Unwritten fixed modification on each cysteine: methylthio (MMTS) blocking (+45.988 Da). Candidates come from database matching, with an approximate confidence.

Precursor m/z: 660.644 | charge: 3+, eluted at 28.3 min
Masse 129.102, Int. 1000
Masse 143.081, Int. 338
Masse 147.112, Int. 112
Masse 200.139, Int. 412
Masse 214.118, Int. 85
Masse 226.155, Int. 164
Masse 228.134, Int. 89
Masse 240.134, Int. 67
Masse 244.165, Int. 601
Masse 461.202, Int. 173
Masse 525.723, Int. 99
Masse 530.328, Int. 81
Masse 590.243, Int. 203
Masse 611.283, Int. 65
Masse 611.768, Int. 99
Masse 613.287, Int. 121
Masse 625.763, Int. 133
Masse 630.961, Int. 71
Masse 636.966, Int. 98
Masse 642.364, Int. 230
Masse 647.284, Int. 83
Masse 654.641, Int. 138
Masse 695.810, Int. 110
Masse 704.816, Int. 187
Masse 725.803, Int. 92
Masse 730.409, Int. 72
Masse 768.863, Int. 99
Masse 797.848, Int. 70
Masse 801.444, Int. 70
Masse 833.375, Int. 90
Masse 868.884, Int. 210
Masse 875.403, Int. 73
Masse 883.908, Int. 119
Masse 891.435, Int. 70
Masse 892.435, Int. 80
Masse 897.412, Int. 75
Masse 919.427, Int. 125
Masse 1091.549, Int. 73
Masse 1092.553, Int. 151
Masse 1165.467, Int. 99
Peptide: AAATEKPVDEEAAESAKPK plus a calcium ion in place of two protons (+37.947 Da), site not determined
Confidence: fairly confident
What each peak is: y1+ at 147.112, y2+ at 244.165, y5+ at 530.328, y7+ at 730.409, y8+ at 801.444, y13++ at 704.816, y14++ at 768.863, y16++ at 883.908, y17++ at 919.427, y17+++ at 613.287, y18+++ at 636.966, b2+ at 143.081, b3+ at 214.118, b10++ at 525.723, b11++ at 590.243, b12++ at 625.763, b14++ at 725.803, b17++ at 868.884, y1-H2O+ at 129.102, y2-H2O+ at 226.155, y12-H2O++ at 647.284, y13-H2O++ at 695.810, precursor-H2O+++ at 654.641, int(AK) at 200.139

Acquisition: The sample was prepared from Marchantia polymorpha. Protease for the digest: trypsin. MS2 spectra: HCD, acquired on Orbitrap Exploris 480.